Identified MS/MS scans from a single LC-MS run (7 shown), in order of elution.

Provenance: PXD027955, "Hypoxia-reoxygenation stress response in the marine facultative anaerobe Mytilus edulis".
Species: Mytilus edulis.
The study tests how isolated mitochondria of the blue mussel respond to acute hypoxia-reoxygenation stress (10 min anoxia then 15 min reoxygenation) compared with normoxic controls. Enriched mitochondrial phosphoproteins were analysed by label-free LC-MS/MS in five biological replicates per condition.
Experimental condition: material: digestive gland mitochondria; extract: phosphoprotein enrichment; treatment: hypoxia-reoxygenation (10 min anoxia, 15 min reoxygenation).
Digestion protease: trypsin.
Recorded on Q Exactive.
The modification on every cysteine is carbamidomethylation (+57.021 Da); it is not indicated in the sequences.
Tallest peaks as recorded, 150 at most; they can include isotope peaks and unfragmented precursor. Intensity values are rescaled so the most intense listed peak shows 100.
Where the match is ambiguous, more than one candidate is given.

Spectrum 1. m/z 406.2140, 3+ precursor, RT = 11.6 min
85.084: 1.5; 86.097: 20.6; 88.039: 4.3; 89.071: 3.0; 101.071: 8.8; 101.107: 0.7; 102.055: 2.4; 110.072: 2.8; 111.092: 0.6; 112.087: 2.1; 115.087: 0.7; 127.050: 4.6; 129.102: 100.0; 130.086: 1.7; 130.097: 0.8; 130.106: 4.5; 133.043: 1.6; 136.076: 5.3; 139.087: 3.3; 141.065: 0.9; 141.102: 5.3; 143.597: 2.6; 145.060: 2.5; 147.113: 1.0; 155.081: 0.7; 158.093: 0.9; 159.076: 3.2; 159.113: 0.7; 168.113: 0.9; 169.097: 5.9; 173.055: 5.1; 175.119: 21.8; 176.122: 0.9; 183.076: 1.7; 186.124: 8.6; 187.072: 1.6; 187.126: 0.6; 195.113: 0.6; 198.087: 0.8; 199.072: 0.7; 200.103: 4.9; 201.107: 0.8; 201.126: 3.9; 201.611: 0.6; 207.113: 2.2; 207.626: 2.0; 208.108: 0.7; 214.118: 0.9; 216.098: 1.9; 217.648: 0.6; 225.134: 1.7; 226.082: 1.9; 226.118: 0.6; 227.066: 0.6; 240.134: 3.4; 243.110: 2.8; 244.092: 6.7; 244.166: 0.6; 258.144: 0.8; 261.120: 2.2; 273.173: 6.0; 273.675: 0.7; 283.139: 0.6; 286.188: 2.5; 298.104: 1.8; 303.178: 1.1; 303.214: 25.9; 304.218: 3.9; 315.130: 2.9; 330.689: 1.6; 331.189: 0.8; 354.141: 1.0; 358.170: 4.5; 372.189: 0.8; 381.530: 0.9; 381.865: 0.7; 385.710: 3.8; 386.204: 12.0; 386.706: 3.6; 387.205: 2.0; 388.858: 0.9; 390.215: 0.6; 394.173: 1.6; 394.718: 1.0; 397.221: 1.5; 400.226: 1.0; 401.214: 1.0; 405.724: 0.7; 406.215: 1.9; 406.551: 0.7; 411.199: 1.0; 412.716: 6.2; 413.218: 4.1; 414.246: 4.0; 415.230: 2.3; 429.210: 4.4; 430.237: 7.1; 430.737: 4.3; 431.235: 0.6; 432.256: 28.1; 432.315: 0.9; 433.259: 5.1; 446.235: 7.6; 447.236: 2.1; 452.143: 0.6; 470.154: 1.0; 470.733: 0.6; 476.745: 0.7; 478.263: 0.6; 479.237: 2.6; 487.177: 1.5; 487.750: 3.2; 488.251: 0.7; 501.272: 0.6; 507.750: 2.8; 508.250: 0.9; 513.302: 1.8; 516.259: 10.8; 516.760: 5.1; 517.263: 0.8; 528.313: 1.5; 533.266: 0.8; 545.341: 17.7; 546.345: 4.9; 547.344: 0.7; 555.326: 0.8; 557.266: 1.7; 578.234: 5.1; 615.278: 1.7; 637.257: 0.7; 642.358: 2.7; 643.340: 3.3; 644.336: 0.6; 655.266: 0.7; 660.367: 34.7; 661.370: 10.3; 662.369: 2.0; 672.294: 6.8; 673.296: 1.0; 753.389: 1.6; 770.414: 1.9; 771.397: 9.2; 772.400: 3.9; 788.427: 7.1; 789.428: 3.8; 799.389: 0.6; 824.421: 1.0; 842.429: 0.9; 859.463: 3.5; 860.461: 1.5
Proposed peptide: GKGDAQDIEKR
ID confidence: very strong, 99%
Calculated monoisotopic mass: 1215.6208 Da; Precursor error: -0.5 ppm
Assigned peaks: 175.119 [y1], 303.214 [y2], 432.256 [y3], 545.341 [y4], 273.173 [y4++], 660.367 [y5], 330.689 [y5++], 788.427 [y6], 394.718 [y6++], 859.463 [y7], 430.237 [y7++], 487.750 [y8++], 516.259 [y9++], 387.205 [y10+++], 186.124 [b2], 358.170 [b4], 429.210 [b5], 557.266 [b6], 672.294 [b7], 158.093 [y1-NH3], 286.188 [y2-NH3], 143.597 [y2-NH3++], 414.246 [y3-H2O], 415.230 [y3-NH3], 207.626 [y3-H2O++], 528.313 [y4-NH3], 642.358 [y5-H2O], 643.340 [y5-NH3], 770.414 [y6-H2O], 771.397 [y6-NH3], 385.710 [y6-H2O++], 386.204 [y6-NH3++], 842.429 [y7-NH3], 479.237 [y8-NH3++], 507.750 [y9-NH3++], 168.113 [b2-H2O], 169.097 [b2-NH3], 225.134 [b3-H2O], 226.118 [b3-NH3], 411.199 [b5-H2O], 655.266 [b7-NH3], 401.214 [a5], 406.215 [parent+++], 145.060 [GD-CO internal], 159.076 [DA-CO internal], 173.055 [GD internal], 187.072 [DA internal], 200.103 [AQ internal], 216.098 [QD-CO internal], 240.134 [EK-H2O internal], 244.092 [QD internal], 258.144 [EK internal], 315.130 [DAQ internal], 372.189 [KGDA internal], 86.097 [L/I immonium], 88.039 [D immonium], 101.071 [Q immonium], 101.107 [K immonium], 102.055 [E immonium], 112.087 [R-NH3 immonium], 176.122 [y1 isotope], 187.126 [b2 isotope], 201.107 [AQ internal isotope], 273.675 [y4++ isotope], 304.218 [y2 isotope], 331.189 [y5++ isotope], 386.706 [y6-NH3++ isotope], 406.551 [parent+++ isotope], 430.737 [y7++ isotope], 431.235 [y7++ 2nd isotope], 433.259 [y3 isotope], 488.251 [y8++ isotope], 508.250 [y9-NH3++ isotope], 516.760 [y9++ isotope], 517.263 [y9++ 2nd isotope], 546.345 [y4 isotope], 547.344 [y4 2nd isotope], 661.370 [y5 isotope], 662.369 [y5 2nd isotope], 673.296 [b7 isotope], 772.400 [y6-NH3 isotope], 789.428 [y6 isotope], 860.461 [y7 isotope]

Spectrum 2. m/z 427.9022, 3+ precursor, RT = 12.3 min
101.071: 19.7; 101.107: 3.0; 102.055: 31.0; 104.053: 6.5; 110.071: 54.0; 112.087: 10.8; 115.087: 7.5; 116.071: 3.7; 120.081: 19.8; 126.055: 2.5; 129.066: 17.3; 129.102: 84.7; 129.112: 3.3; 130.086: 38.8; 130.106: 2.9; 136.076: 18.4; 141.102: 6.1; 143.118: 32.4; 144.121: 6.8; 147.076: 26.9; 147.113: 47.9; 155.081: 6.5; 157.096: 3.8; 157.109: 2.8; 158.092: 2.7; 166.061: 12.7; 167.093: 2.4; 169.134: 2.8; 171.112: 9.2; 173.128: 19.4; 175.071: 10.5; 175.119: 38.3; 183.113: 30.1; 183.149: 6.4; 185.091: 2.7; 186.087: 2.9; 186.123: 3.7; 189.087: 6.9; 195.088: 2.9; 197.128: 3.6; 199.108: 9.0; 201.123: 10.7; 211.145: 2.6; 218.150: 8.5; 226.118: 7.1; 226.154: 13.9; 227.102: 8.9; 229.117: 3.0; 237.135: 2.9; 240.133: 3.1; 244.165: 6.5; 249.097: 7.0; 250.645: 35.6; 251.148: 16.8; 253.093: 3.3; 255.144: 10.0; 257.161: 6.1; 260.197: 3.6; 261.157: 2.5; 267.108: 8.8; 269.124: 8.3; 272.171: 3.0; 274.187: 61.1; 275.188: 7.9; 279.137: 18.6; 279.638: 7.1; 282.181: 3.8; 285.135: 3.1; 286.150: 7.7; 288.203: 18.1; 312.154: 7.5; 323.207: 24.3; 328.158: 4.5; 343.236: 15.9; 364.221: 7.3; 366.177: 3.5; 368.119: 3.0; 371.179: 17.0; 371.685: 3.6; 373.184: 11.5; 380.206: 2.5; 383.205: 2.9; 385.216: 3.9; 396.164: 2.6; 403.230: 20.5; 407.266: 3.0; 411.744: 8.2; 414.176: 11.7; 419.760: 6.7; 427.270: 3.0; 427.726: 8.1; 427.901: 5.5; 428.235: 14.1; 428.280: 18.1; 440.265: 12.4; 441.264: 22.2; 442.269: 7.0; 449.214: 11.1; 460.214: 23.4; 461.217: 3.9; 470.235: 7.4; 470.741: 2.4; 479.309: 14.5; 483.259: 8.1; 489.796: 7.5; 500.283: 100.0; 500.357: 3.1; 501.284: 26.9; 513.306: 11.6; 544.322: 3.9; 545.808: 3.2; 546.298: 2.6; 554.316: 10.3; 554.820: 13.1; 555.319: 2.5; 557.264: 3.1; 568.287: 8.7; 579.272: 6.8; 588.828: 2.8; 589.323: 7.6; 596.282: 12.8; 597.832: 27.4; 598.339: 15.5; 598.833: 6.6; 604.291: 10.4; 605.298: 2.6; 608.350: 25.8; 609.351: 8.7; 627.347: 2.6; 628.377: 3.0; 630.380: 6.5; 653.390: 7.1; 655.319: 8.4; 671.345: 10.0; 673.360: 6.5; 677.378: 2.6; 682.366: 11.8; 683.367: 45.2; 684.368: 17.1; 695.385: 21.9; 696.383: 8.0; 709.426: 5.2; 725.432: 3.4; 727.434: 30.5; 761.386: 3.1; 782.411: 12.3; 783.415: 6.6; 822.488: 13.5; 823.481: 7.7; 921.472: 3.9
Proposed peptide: SSERPPKPEVR
ID confidence: very strong, 99%
Calculated monoisotopic mass: 1280.6837 Da; Precursor error: +0.8 ppm
Assigned peaks: 175.119 [y1], 274.187 [y2], 403.230 [y3], 500.283 [y4], 250.645 [y4++], 628.377 [y5], 725.432 [y6], 822.488 [y7], 411.744 [y7++], 489.796 [y8++], 554.316 [y9++], 597.832 [y10++], 175.071 [b2], 460.214 [b4], 557.264 [b5], 279.137 [b5++], 782.411 [b7], 157.109 [y1-H2O], 158.092 [y1-NH3], 257.161 [y2-NH3], 385.216 [y3-H2O], 483.259 [y4-NH3], 545.808 [y9-NH3++], 588.828 [y10-H2O++], 589.323 [y10-NH3++], 147.076 [a2], 427.901 [parent+++], 323.207 [PPK internal], 373.184 [SER internal], 383.205 [ERP internal], 470.235 [SERP internal], 479.309 [RPPK internal], 101.107 [K immonium], 102.055 [E immonium], 112.087 [R-NH3 immonium], 129.112 [R immonium], 251.148 [y4++ isotope], 275.188 [y2 isotope], 279.638 [b5++ isotope], 461.217 [b4 isotope], 501.284 [y4 isotope], 554.820 [y9++ isotope], 555.319 [y9++ 2nd isotope], 783.415 [b7 isotope]

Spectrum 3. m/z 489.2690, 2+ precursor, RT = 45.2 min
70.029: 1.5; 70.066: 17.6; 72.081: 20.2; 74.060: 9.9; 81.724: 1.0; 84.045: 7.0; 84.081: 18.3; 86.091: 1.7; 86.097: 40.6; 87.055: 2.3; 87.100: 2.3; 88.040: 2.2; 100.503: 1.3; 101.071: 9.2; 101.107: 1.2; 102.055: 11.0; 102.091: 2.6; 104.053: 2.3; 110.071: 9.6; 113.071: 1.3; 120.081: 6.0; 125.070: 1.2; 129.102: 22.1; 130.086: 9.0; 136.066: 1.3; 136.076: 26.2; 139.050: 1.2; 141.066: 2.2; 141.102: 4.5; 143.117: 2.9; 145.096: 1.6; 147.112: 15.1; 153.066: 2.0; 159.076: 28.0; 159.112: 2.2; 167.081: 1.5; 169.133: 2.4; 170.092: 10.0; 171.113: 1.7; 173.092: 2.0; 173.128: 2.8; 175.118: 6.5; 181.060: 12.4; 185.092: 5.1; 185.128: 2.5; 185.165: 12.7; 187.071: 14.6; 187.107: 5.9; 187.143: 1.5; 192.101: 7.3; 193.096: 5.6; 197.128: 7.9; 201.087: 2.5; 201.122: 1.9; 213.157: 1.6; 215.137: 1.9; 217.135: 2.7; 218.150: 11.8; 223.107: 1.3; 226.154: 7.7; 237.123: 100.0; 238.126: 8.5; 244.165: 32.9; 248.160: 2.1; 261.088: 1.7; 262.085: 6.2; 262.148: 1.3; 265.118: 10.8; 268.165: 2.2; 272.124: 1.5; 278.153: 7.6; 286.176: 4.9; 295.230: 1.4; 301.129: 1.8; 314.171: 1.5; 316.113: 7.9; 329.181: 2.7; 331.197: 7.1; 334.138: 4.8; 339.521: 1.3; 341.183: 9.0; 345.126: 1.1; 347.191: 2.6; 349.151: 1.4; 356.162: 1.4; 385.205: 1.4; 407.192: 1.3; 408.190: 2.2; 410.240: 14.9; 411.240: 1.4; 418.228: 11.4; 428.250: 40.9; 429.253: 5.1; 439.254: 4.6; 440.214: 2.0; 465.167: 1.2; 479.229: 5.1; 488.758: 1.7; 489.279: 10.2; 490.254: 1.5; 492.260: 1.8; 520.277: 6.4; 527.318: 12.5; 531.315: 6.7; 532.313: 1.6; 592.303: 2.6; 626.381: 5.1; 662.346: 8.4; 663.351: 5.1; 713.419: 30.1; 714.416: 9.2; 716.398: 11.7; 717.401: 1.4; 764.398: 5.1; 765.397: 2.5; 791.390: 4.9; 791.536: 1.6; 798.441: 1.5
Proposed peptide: TYSVVPSPK
ID confidence: very strong, 99%
Calculated monoisotopic mass: 976.5229 Da; Precursor error: +0.5 ppm
Assigned peaks: 147.112 [y1], 244.165 [y2], 331.197 [y3], 428.250 [y4], 527.318 [y5], 626.381 [y6], 713.419 [y7], 265.118 [b2], 129.102 [y1-H2O], 130.086 [y1-NH3], 226.154 [y2-H2O], 314.171 [y3-NH3], 410.240 [y4-H2O], 334.138 [b3-H2O], 74.060 [a1], 237.123 [a2], 159.112 [SV-CO internal], 167.081 [PS-H2O internal], 169.133 [VP-CO internal], 185.092 [PS internal], 187.107 [SV internal], 197.128 [VP internal], 268.165 [SVV-H2O internal], 286.176 [SVV internal], 70.066 [P immonium], 72.081 [V immonium], 84.081 [K-NH3 immonium], 101.107 [K immonium], 136.076 [Y immonium], 238.126 [a2 isotope], 411.240 [y4-H2O isotope], 429.253 [y4 isotope], 714.416 [y7 isotope]

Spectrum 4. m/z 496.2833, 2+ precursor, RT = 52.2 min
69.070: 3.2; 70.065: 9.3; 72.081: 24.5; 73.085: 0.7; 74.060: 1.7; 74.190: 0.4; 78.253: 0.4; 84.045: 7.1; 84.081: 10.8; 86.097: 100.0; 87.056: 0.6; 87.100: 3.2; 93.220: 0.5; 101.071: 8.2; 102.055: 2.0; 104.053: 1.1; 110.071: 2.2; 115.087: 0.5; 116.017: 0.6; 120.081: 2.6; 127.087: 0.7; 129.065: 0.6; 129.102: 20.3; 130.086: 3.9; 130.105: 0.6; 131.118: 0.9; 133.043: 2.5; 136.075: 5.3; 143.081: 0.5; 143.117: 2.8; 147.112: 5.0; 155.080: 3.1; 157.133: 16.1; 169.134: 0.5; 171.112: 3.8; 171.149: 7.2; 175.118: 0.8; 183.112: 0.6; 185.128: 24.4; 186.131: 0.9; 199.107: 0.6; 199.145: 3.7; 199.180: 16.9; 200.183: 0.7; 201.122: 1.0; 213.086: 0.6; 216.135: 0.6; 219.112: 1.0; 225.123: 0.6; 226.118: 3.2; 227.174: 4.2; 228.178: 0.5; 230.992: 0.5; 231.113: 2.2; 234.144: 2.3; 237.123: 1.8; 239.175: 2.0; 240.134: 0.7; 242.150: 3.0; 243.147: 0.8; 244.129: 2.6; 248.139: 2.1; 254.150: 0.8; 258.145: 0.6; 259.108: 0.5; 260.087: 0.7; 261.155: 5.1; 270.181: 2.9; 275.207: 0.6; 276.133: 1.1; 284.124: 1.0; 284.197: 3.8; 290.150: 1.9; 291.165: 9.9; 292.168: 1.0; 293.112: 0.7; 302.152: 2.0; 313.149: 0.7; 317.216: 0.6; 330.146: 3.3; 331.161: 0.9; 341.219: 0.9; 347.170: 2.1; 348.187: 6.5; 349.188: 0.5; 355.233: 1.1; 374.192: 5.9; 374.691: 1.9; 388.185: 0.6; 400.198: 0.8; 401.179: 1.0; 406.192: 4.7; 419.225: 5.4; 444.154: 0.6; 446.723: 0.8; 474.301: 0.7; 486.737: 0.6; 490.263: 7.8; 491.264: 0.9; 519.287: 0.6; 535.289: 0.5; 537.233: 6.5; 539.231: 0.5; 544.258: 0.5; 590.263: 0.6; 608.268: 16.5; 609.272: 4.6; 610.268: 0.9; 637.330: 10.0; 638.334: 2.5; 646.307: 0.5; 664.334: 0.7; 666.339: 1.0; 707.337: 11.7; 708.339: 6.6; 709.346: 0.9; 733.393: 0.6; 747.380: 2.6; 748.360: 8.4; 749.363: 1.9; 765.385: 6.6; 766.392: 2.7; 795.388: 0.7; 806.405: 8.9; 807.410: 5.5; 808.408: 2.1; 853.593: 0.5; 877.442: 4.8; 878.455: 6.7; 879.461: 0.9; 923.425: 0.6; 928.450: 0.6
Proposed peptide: ILQFAASNK
ID confidence: very strong, 99%
Calculated monoisotopic mass: 990.5498 Da; Precursor error: +2.2 ppm
Assigned peaks: 147.112 [y1], 261.155 [y2], 348.187 [y3], 419.225 [y4], 490.263 [y5], 637.330 [y6], 765.385 [y7], 227.174 [b2], 355.233 [b3], 129.102 [y1-H2O], 130.086 [y1-NH3], 243.147 [y2-H2O], 244.129 [y2-NH3], 331.161 [y3-NH3], 237.123 [y5-NH3++], 747.380 [y7-H2O], 748.360 [y7-NH3], 374.192 [y7-H2O++], 199.180 [a2], 115.087 [AA-CO internal], 143.081 [AA internal], 219.112 [FA internal], 242.150 [LQ internal], 248.139 [QF-CO internal], 276.133 [QF internal], 290.150 [FAA internal], 347.170 [QFA internal], 84.045 [Q-NH3 immonium], 84.081 [K-NH3 immonium], 86.097 [L/I immonium], 87.056 [N immonium], 101.071 [Q immonium], 120.081 [F immonium], 87.100 [L/I immonium isotope], 130.105 [y1-H2O isotope], 200.183 [a2 isotope], 228.178 [b2 isotope], 349.188 [y3 isotope], 374.691 [y7-H2O++ isotope], 491.264 [y5 isotope], 638.334 [y6 isotope], 749.363 [y7-NH3 isotope], 766.392 [y7 isotope]
Probably mixed in: IAVVAMDGSK (2+), giving 185.128 [b2], 234.144 [y2], 284.197 [b3], 291.165 [y3], 406.192 [y4], 537.233 [y5], 608.268 [y6], 707.337 [y7], 806.405 [y8], 877.442 [y9]

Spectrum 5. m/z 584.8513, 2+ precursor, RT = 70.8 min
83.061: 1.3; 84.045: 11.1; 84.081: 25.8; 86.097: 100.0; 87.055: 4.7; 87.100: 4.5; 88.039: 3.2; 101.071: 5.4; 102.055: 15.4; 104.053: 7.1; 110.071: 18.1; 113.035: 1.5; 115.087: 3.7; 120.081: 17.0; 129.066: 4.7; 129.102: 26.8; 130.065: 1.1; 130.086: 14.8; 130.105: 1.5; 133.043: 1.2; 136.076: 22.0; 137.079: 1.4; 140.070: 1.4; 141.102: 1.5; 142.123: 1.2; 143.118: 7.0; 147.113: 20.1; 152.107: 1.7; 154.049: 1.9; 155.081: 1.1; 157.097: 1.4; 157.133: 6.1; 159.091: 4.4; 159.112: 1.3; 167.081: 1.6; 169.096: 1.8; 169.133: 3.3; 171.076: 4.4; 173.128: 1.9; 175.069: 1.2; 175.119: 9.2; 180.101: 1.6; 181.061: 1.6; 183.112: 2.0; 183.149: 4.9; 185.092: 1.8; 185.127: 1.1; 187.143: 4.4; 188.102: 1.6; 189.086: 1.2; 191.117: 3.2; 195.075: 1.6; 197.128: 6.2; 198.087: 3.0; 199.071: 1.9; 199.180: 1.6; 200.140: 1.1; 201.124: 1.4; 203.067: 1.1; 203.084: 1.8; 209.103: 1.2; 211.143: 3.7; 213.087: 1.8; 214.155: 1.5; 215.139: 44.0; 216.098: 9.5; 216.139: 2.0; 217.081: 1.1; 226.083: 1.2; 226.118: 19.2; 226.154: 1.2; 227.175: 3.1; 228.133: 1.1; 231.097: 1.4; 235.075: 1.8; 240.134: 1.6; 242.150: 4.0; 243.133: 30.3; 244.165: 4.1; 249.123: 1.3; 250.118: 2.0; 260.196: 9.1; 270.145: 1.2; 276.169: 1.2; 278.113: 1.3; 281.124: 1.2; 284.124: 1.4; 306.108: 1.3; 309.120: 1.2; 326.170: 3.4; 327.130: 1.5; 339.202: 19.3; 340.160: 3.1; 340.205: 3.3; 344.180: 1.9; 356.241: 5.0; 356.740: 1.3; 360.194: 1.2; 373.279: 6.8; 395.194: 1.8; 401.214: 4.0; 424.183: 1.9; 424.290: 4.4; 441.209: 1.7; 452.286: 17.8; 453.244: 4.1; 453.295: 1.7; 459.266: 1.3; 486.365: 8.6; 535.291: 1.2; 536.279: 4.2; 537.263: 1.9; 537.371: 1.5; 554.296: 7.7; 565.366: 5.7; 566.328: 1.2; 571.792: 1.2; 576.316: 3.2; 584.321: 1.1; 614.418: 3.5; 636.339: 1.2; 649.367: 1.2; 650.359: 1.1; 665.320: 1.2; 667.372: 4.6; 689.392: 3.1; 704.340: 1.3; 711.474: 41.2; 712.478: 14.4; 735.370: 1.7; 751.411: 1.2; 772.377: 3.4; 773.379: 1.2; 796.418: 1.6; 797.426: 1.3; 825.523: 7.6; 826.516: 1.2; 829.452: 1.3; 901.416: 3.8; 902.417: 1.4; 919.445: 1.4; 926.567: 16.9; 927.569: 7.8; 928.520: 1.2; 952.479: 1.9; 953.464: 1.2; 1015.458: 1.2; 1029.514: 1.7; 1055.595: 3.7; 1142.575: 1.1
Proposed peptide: LETNPQLIIK
ID confidence: very strong, 99%
Calculated monoisotopic mass: 1167.6863 Da; Precursor error: +1.5 ppm
Assigned peaks: 147.113 [y1], 260.196 [y2], 373.279 [y3], 486.365 [y4], 614.418 [y5], 711.474 [y6], 356.241 [y6++], 825.523 [y7], 926.567 [y8], 243.133 [b2], 344.180 [b3], 796.418 [b7], 129.102 [y1-H2O], 130.086 [y1-NH3], 326.170 [b3-H2O], 537.263 [b5-H2O], 665.320 [b6-H2O], 215.139 [a2], 188.102 [TN-CO internal], 198.087 [TN-H2O internal], 199.180 [LI-CO internal], 213.087 [ET-H2O internal], 214.155 [QL-CO internal], 216.098 [TN internal], 226.118 [PQ internal], 227.175 [LI internal], 231.097 [ET internal], 242.150 [QL internal], 339.202 [PQL internal], 340.160 [NPQ internal], 441.209 [TNPQ internal], 452.286 [PQLI internal], 453.244 [NPQL internal], 565.366 [PQLII internal], 84.045 [E-H2O immonium], 84.081 [K-NH3 immonium], 86.097 [L/I immonium], 87.055 [N immonium], 101.071 [Q immonium], 102.055 [E immonium], 87.100 [L/I immonium isotope], 130.105 [y1-H2O isotope], 216.139 [a2 isotope], 340.205 [PQL internal isotope], 356.740 [y6++ isotope], 712.478 [y6 isotope], 797.426 [b7 isotope], 927.569 [y8 isotope]

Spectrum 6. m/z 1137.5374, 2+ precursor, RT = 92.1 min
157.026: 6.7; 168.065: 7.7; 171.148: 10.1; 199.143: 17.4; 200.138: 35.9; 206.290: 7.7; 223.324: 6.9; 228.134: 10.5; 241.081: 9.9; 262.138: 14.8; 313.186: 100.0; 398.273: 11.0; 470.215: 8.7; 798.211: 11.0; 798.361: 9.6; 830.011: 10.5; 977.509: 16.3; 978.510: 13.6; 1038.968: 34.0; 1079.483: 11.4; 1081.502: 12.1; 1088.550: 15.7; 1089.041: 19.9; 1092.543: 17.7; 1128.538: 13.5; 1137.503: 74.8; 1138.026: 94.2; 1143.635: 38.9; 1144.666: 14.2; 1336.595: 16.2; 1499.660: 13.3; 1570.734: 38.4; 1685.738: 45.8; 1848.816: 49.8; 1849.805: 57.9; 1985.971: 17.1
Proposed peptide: VVNIYDAYEDDRFNQAVDK
ID confidence: very strong, 99%
Calculated monoisotopic mass: 2273.0600 Da; Precursor error: +0.1 ppm
Assigned peaks: 262.138 [y2], 977.509 [y8], 1092.543 [y9], 1336.595 [y11], 1499.660 [y12], 1570.734 [y13], 1685.738 [y14], 1848.816 [y15], 199.143 [b2], 313.186 [b3], 1079.483 [y18-NH3++], 171.148 [a2], 1128.538 [parent-H2O++], 200.138 [NI-CO internal], 228.134 [NI internal], 978.510 [y8 isotope], 1849.805 [y15 isotope]

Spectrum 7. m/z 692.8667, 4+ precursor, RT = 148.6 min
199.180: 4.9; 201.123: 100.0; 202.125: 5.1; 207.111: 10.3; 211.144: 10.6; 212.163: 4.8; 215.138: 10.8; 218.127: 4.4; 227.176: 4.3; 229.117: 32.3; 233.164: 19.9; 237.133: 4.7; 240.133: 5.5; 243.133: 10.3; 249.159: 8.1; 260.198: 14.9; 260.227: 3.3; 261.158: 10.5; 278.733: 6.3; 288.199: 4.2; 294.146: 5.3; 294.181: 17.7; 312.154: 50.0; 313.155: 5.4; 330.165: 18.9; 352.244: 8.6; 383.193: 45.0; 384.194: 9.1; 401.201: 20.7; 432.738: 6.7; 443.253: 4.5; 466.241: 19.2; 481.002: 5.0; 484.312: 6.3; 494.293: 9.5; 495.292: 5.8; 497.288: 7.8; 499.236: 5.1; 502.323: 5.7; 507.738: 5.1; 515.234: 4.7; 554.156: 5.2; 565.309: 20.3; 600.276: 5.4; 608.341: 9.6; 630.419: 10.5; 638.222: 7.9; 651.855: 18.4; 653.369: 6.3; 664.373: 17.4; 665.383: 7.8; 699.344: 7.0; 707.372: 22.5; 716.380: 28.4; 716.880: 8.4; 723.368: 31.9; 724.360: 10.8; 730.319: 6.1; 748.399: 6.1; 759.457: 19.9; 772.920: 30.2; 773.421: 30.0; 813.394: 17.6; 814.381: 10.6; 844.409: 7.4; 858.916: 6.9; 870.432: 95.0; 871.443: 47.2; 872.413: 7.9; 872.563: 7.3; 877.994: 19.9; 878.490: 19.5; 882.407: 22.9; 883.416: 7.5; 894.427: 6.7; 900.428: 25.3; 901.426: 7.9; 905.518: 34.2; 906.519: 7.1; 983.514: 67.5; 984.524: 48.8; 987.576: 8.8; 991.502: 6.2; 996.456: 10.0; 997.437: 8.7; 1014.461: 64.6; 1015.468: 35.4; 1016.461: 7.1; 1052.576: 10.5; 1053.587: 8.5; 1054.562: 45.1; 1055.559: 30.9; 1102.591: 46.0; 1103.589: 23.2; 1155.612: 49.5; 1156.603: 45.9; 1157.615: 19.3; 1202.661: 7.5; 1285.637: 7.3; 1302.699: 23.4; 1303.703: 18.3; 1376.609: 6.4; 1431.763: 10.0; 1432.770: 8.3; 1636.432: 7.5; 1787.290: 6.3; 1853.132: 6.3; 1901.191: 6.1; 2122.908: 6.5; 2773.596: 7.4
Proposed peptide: FIVHSDNSNPLLETVDDLEKEILK
ID confidence: very strong, 99%
Calculated monoisotopic mass: 2767.4280 Da; Precursor error: +3.5 ppm
Assigned peaks: 260.198 [y2], 502.323 [y4], 630.419 [y5], 759.457 [y6], 987.576 [y8], 494.293 [y8++], 1102.591 [y9], 1302.699 [y11], 651.855 [y11++], 1431.763 [y12], 716.380 [y12++], 772.920 [y13++], 877.994 [y15++], 261.158 [b2], 497.288 [b4], 699.344 [b6], 813.394 [b7], 900.428 [b8], 1014.461 [b9], 507.738 [b9++], 484.312 [y4-H2O], 707.372 [y12-H2O++], 882.407 [b8-H2O], 996.456 [b9-H2O], 997.437 [b9-NH3], 233.164 [a2], 312.154 [ETV-H2O internal], 330.165 [ETV internal], 443.253 [LETV internal], 313.155 [ETV-H2O internal isotope], 716.880 [y12++ isotope], 773.421 [y13++ isotope], 878.490 [y15++ isotope], 883.416 [b8-H2O isotope], 901.426 [b8 isotope], 1015.468 [b9 isotope], 1103.589 [y9 isotope], 1303.703 [y11 isotope], 1432.770 [y12 isotope]